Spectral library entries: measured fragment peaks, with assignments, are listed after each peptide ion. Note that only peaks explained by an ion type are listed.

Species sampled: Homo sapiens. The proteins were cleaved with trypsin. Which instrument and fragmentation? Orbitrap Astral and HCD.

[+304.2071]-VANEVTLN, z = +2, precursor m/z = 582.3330
[173.128,1] = int(VT-CO)
[183.112,9] = int(VT-H2O)
[186.087,2] = int(AN)
[187.144,27] = int(TL-CO)
[201.123,7] = int(VT)
[215.139,14] = int(TL)
[226.083,2] = int(NE-H2O)
[229.118,7] = y2-NH3
[244.093,4] = int(NE)
[246.145,15] = y2
[305.214,5] = intact tag
[315.130,2] = int(ANE)
[330.165,1] = y3-NH3
[347.192,2] = y3
[376.288,8] = a1
[404.282,40] = b1
[475.319,29] = b2
[561.370,4] = a3
[589.362,52] = b3
[690.410,13] = a4
[701.379,5] = b4-NH3
[718.404,100] = b4
[789.480,3] = a5
[817.473,21] = b5
[890.523,1] = a6
[900.510,28] = b6-H2O
[918.523,16] = b6
[1013.589,1] = b7-H2O
[1031.606,2] = b7
Est. probability: 99%

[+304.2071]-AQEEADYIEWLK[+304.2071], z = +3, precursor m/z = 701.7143
[136.075,100] = imm. Y
[159.092,55] = imm. W
[305.215,8] = intact tag
[376.253,35] = b1
[451.320,86] = y1
[496.806,9] = y5^2
[504.310,35] = b2
[564.402,65] = y2
[750.486,55] = y3
[762.395,37] = b4
[815.420,9] = b5-H2O
[833.432,20] = b5
[879.526,16] = y4
[948.463,68] = b6
[1353.665,12] = b9
Est. probability: 99%

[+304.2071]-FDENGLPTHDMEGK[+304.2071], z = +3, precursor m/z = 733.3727
[110.071,83] = imm. H
[120.081,4] = imm. F
[171.113,8] = int(GL)
[172.071,3] = int(NG)
[181.097,4] = int(PT-H2O)
[199.107,6] = int(PT)
[239.113,5] = int(TH)
[253.092,29] = int(HD)
[305.215,17] = intact tag
[318.156,6] = int(PTH-H2O)
[336.167,5] = int(PTH)
[354.141,9] = int(THD)
[384.133,5] = int(HDM)
[424.289,6] = a1
[451.193,28] = int(PTHD)
[451.319,17] = y1
[452.281,23] = b1
[501.752,3] = y6-H2O^2
[508.342,55] = y2
[510.759,27] = y6^2
[513.174,5] = int(HDME)
[552.276,3] = y7-H2O^2
[561.283,7] = y7^2
[567.310,41] = b2
[582.233,9] = int(PTHDM)
[609.810,14] = y8^2
[619.375,8] = y3-H2O
[637.385,34] = y3
[666.347,4] = y9^2
[668.358,5] = a3
[696.349,26] = b3
[706.839,4] = b10-H2O^2
[711.276,11] = int(PTHDME)
[715.844,15] = b10^2
[727.368,4] = precursor-H2O^3
[768.427,51] = y4
[782.396,5] = a4
[810.396,17] = b4
[839.420,7] = a5
[845.891,5] = b12^2
[867.417,100] = b5
[883.452,44] = y5
[952.508,37] = a6
[963.473,6] = b6-NH3
[980.503,76] = b6
[1020.511,13] = y6
[1121.565,9] = y7
[1160.592,4] = b8-H2O
[1178.602,11] = b8
[1218.617,22] = y8
Est. probability: 99%